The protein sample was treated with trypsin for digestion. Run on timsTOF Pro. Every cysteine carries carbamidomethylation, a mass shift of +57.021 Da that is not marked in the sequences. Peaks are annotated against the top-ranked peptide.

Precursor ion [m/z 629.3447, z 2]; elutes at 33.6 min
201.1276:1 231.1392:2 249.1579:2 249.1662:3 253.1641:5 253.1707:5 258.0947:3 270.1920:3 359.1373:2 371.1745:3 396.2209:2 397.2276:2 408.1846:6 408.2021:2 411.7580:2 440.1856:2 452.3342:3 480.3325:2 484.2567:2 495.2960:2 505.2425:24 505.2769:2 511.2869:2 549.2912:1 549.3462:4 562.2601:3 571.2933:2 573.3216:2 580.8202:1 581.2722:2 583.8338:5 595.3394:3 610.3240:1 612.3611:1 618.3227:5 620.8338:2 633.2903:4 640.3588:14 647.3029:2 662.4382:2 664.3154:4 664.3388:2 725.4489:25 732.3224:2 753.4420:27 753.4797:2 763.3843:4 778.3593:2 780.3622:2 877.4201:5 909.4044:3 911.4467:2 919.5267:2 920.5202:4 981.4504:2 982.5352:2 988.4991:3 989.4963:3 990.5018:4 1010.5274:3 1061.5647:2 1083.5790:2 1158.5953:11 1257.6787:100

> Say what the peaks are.
408.1846 [y3], 505.2425 [y4], 618.3227 [y5], 778.3593 [y6], 988.4991 [y8], 270.1920 [b2], 480.3325 [b4], 640.3588 [b5], 753.4420 [b6], 1010.5274 [b8], 253.1641 [b2-NH3], 452.3342 [a4], 612.3611 [a5], 725.4489 [a6], 982.5352 [a8], 620.8338 [parent-NH3++], 1257.6787 [parent], 359.1373 [int PCT], 371.1745 [int PIC], 484.2567 [int PICL], 989.4963 [y8 M+1]

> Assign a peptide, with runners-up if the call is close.
LRPICLPCTK
Probability: 95%

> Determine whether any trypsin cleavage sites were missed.
Zero missed sites.